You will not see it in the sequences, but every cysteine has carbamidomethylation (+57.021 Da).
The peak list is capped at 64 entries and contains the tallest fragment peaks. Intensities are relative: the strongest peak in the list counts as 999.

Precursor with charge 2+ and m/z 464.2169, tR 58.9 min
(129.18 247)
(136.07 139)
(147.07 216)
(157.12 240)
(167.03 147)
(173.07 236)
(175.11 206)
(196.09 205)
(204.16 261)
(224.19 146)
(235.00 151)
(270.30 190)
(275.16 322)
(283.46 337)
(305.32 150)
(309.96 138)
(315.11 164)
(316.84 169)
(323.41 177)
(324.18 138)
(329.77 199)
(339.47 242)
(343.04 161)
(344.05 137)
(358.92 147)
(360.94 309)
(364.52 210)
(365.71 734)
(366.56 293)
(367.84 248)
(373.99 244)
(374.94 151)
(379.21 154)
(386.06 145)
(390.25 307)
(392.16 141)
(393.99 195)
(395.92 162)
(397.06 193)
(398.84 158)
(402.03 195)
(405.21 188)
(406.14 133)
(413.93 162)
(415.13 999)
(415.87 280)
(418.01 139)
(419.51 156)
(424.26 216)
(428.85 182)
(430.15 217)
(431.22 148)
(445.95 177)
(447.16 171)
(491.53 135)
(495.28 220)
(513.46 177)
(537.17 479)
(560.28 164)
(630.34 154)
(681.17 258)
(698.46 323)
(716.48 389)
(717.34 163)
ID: IS[Phospho]SGIDAGK (0.60); or ISS[Phospho]GIDAGK (0.40)
Protein match: Nucleolar protein NET1 (NET1, P47035); Protein positions: 257-265; Neutral mass: 926.419 Da
Identified fragments (first sequence): 147.07 y_1, 204.16 y_2, 275.16 y_3, 390.25 y_4, 415.13 precursor-H3PO4^2, 560.28 y_6, 630.34 y_7-NH3, 716.48 y_8-H3PO4, 717.34 y_8-H3PO4 iso1

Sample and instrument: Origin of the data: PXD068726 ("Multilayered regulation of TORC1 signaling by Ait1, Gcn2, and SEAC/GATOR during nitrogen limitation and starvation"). Source species: Saccharomyces cerevisiae. Proteolytic enzyme: trypsin. The experiment used Orbitrap Fusion Lumos as its mass spectrometer. Fragment masses are of low resolution, good to about 0.5 m/z.